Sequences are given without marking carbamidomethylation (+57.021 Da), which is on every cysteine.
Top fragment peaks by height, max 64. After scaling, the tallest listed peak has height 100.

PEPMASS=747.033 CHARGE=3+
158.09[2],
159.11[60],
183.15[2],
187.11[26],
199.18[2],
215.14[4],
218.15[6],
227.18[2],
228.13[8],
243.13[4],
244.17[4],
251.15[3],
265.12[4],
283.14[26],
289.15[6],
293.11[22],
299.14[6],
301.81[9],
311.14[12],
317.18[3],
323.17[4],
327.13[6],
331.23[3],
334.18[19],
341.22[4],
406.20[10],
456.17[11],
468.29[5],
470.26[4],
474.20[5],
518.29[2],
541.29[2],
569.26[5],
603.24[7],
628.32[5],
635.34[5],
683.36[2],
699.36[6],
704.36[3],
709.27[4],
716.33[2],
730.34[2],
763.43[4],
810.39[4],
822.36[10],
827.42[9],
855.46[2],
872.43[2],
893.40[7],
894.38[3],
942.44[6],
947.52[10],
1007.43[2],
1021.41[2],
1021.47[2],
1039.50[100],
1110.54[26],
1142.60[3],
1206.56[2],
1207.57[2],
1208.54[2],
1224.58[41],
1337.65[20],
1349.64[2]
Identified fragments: 218.15: y2, 331.23: y3, 468.29: y4, 628.32: y5, 699.36: y6, 827.42: y7, 942.44: y8, 1039.50: y9, 1110.54: y10, 1224.58: y11, 1337.65: y12, 187.11: b2, 334.18: b3, 810.39: y7-NH3, 1206.56: y11-H2O, 159.11: a2, 199.18: int. IL-CO, 215.14: int. EI-CO, 227.18: int. IL, 228.13: int. LN, 243.13: int. EI, 251.15: int. HL, 265.12: int. YE-CO, 283.14: int. FY-CO, 293.11: int. YE, 299.14: int. YY-CO, 311.14: int. FY, 327.13: int. YY, 341.22: int. ILN, 406.20: int. YEI, 456.17: int. YYE, 470.26: int. EILN, 474.20: int. FYY, 569.26: int. YYEI, 603.24: int. FYYE, 709.27: int. PDQACH, 1207.57: y11-H2O iso1
Shortlist:
- SVFYYEILNAPDQACHLAK, 99%
Formula: C102H151N25O30S
Explained intensity: 83%
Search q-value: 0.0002
Protein: 14-3-3 domain-containing protein (SMACR_00625, A0A8S8ZRF9)
Protein positions: 177-195
Organism: Sordaria macrospora
Precursor neutral mass: 2238.077 Da
Termini: one end was not made by the enzyme

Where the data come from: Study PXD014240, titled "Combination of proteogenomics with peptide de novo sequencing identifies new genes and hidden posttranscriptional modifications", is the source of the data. The biological source of the sample is Sordaria macrospora. Conditions of this sample: strain: R19027 (wild type); genotype: wild type; genome: PRJNA391581; material: mycelium; time: 7 days; medium: BMM liquid medium; method: trypsin digestion, pH 8. The proteins underwent trypsin digestion.